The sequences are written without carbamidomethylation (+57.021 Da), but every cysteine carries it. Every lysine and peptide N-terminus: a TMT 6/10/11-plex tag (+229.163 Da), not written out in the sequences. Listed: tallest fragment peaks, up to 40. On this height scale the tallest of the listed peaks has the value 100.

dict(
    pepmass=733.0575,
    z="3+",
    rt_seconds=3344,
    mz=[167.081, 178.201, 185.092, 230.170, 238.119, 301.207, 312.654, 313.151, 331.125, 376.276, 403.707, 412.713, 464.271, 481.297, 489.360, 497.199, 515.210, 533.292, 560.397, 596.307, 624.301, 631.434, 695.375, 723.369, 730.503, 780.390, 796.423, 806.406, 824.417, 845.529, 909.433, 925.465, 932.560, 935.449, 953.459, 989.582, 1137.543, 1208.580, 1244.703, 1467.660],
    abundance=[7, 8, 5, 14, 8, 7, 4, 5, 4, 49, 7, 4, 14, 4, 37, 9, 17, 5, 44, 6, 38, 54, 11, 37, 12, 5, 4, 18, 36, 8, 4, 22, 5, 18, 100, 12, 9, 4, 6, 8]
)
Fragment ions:
ion	m/z
y1	376.28
y2	489.36
y3	560.40
y4	631.43
y5	730.50
y6	845.53
y7	932.56
y8	989.58
y11	1244.70
b1	301.21
b2	464.27
b3	624.30
b4	723.37
b5	824.42
b6	953.46
b8	1137.54
b9	1208.58
b12	1467.66
b5-H2O	806.41
b6-H2O	935.45
a3	596.31
a4	695.38
a5	796.42
a6	925.47
internal-PS-H2O	167.08
internal-PS	185.09
internal-PSAG	313.15
internal-AGSD	331.13
internal-PSAGSD	515.21
intact tag	230.17
Best hit: AYCVTEPSAGSDVAAIK (confident, 99%)
Formula: C90[13C]8H159N21[15N]2O31S | Theoretical neutral mass: 2196.1502 Da | Precursor mass error: +0.2 ppm | Matched intensity: 91% | Backbone bonds with an ion: 15 of 16 | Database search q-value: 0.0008 | Protein match: Medium-chain specific acyl-CoA dehydrogenase, mitochondrial (Acadm, P45952) | Protein's organism: Mus musculus | Termini: one end was not made by the enzyme | Order not fixed by the main ion series: P7-S8

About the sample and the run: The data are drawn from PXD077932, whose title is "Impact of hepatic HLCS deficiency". Derived from Mus musculus. Conditions of this sample: run type: fraction series; material: liver; genotype: Hlcs floxed; time: 24 h fasted; tmt mix: eGFP-injected control and iCre-injected Hlcs liver knockout; fraction: 13. The enzyme used for digestion was trypsin. Acquisition details: instrument Orbitrap Fusion Lumos, fragmentation HCD.